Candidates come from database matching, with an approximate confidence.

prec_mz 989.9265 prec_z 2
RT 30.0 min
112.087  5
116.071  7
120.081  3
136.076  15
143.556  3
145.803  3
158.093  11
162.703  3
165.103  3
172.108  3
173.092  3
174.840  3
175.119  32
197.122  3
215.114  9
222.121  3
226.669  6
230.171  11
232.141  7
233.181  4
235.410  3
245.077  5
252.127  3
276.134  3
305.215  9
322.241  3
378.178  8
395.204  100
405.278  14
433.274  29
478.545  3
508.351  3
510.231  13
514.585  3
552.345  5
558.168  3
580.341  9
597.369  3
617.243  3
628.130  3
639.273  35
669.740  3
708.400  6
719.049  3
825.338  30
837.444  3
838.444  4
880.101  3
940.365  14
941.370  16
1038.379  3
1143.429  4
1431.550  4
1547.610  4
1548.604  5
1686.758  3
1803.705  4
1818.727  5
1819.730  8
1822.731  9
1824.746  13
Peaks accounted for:
| m/z | ion |
|---|---|
| 175.12 | y1 |
| 232.14 | y2 |
| 395.20 | y3 |
| 510.23 | y4 |
| 639.27 | y5 |
| 825.34 | y7 |
| 940.37 | y8 |
| 433.27 | b1 |
| 580.34 | b2 |
| 708.40 | b3 |
| 837.44 | b4 |
| 158.09 | y1-NH3 |
| 215.11 | y2-NH3 |
| 378.18 | y3-NH3 |
| 405.28 | a1 |
| 552.35 | a2 |
| 245.08 | DE internal |
| 276.13 | FQ internal |
| 112.09 | R-NH3 immonium |
| 120.08 | F immonium |
| 136.08 | Y immonium |
| 305.22 | cleaved tag |
| 941.37 | y8 M+1 |
Best candidate: (+304.21)-QFQESDDADEDYGR
Probability correct: 0.99
Modifications: a TMTpro tag on the N-terminus; Molecular formula: C76[13C]7H120N20[15N]2O34; Calculated monoisotopic mass: 1977.8513 Da; Intensity explained: 71%; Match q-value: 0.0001; Source protein: Nuclear ubiquitous casein and cyclin-dependent kinase substrate 1 (NUCKS1, Q9H1E3); Species: Homo sapiens; Observed mass: 1977.838 Da; Cleavage: one end was not made by the enzyme; Order not fixed by the main ion series: S5-D6, A8-D9

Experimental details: The origin of the sample is Homo sapiens. Sample conditions: strain: LNCaP; material: nuclear lysate. Digestion of the proteins employed trypsin. Peptides were fragmented with HCD and the spectra were recorded on Orbitrap Exploris 480.